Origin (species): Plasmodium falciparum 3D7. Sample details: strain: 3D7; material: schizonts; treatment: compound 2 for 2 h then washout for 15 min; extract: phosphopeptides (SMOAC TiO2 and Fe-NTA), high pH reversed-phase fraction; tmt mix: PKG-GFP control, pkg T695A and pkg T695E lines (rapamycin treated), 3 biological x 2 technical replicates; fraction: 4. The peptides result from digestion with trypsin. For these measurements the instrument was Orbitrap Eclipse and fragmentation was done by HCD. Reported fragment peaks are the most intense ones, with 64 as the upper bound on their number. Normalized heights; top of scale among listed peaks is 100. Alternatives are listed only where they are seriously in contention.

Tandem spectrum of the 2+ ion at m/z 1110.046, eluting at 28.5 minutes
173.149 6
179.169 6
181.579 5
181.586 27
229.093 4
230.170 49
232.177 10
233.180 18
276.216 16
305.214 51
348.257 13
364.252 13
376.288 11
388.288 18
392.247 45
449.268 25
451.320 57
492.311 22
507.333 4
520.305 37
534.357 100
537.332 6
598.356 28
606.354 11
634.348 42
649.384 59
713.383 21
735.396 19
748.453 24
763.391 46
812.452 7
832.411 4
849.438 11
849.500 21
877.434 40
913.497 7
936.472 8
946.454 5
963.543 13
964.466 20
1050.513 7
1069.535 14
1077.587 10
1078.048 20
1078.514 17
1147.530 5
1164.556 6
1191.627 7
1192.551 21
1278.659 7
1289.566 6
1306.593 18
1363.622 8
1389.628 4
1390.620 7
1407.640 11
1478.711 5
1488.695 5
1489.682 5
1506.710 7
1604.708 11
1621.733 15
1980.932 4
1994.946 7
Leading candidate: [TMTpro]-SGANENSNNNTVDM[Oxidation]K[TMTpro]
Est. probability: 99%
Competing matches: none in contention
PTMs: a TMTpro tag on the N-terminus, oxidation on M14 and a TMTpro tag on K15 | Cleavages seen: 14 of 14 | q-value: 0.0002 | Species: Plasmodium falciparum
Peak identities:
NN internal: 229.093
cleaved tag: 305.214
a1: 364.252
b1: 392.247
b2: 449.268
y1: 451.320
a3: 492.311
b3: 520.305
y2-CH4SO: 534.357
y2: 598.356
a4: 606.354
b4: 634.348
y3-CH4SO: 649.384
y3: 713.383
a5: 735.396
y4-CH4SO: 748.453
b5: 763.391
y4: 812.452
a6: 849.438
y5-CH4SO: 849.500
b6: 877.434
y5: 913.497
a7: 936.472
b7-H2O: 946.454
y6-CH4SO: 963.543
b7: 964.466
a8: 1050.513
y7-CH4SO: 1077.587
precursor-CH4SO++: 1078.048
b8: 1078.514
a9: 1164.556
y8-CH4SO: 1191.627
b9: 1192.551
y9-CH4SO: 1278.659
b10-NH3: 1289.566
b10: 1306.593
b11-H2O: 1389.628
b11-NH3: 1390.620
b11: 1407.640
a12: 1478.711
b12-H2O: 1488.695
b12-NH3: 1489.682
b12: 1506.710
b13-NH3: 1604.708
b13: 1621.733